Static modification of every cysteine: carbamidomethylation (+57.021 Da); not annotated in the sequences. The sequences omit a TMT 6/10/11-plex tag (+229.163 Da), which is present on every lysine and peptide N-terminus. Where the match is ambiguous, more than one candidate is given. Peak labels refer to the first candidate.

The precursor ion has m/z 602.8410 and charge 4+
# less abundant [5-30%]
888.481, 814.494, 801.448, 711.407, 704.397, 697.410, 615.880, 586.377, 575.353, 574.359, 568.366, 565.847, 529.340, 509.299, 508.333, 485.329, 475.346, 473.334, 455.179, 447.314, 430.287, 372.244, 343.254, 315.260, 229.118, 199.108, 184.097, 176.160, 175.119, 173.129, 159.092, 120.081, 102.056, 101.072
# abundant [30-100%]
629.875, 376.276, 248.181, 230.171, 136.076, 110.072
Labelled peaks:
m/z 101.072: imm(Q)
m/z 102.056: imm(E)
m/z 136.076: imm(Y)
m/z 175.119: y1
m/z 230.171: intact tag
m/z 315.260: a1
m/z 343.254: b1
m/z 430.287: b2
m/z 508.333: b5^2
m/z 565.847: b6^2
m/z 568.366: VEK-H2O internal
m/z 575.353: y5
m/z 586.377: VEK internal
m/z 629.875: b7^2
m/z 704.397: y6
m/z 711.407: b8^2
m/z 801.448: y7
m/z 888.481: y8
Candidate sequences:
- LSVEKDQYVSPETVTVR, 0.99
Molecular formula: C101[13C]8H180N24[15N]2O34
Mass error: -0.6 ppm
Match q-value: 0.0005
Protein: Sushi domain-containing protein (G3N0S9)
Residues: 95-111
Protein's organism: Bos taurus

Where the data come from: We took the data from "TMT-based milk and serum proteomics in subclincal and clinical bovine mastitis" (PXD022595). Taxon: Bos taurus. Sample details: material: serum. Protease used: trypsin. The experiment used Q Exactive as its mass spectrometer.